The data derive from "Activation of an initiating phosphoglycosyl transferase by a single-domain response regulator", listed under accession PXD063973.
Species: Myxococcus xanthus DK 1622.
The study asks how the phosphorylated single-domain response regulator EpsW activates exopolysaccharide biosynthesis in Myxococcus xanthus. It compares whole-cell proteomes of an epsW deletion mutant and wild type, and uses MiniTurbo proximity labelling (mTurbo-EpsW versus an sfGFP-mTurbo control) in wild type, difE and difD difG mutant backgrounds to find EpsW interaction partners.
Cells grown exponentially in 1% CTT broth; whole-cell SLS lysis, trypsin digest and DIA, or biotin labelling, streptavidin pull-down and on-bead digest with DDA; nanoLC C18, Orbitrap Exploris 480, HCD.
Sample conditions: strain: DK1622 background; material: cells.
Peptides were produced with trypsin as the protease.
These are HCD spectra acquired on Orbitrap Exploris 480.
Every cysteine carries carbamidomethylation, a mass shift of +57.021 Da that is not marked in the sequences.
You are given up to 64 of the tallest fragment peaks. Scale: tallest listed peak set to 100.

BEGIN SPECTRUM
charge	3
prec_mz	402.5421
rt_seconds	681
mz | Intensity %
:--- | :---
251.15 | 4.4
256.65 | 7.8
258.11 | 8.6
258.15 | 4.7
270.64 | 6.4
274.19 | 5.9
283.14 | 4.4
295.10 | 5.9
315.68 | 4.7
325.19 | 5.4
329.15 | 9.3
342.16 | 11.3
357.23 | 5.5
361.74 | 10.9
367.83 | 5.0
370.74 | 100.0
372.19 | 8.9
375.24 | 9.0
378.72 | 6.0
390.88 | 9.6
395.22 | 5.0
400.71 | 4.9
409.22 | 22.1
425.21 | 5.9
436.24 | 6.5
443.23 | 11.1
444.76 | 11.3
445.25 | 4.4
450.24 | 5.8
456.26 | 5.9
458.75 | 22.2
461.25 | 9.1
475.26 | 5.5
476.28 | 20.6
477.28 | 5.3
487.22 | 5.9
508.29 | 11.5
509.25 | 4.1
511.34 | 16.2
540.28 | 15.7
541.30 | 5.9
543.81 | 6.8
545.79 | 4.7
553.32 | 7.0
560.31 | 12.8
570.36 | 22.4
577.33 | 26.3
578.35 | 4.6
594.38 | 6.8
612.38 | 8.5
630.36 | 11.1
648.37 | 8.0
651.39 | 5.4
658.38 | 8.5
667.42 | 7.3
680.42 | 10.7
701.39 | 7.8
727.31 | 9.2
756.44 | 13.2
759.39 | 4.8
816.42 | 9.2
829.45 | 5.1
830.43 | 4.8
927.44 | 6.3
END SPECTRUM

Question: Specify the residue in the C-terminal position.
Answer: Arginine (R)

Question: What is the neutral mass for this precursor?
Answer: 1204.604 Da, from (m/z − 1.00728) × 3.

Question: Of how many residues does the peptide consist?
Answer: It has 13 residues.

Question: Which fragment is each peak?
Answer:
- internal-AAD, 258.11
- y2, 274.19
- b4-H2O, 283.14
- y6-H2O 2+, 315.68
- internal-AAAD, 329.15
- y3-H2O, 357.23
- b5, 372.19
- y3, 375.24
- y4, 476.28
- b6, 487.22
- y5, 577.33
- y6-H2O, 630.36
- y6, 648.37
- y7-H2O, 701.39
- y8-H2O, 816.42

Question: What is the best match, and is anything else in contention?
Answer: SAAAADAATTTVR 99%

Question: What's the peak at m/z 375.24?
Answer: Peak m/z 375.24 -> y3: the last 3 residues (TVR), charge 1+.

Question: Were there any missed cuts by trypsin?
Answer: There are none.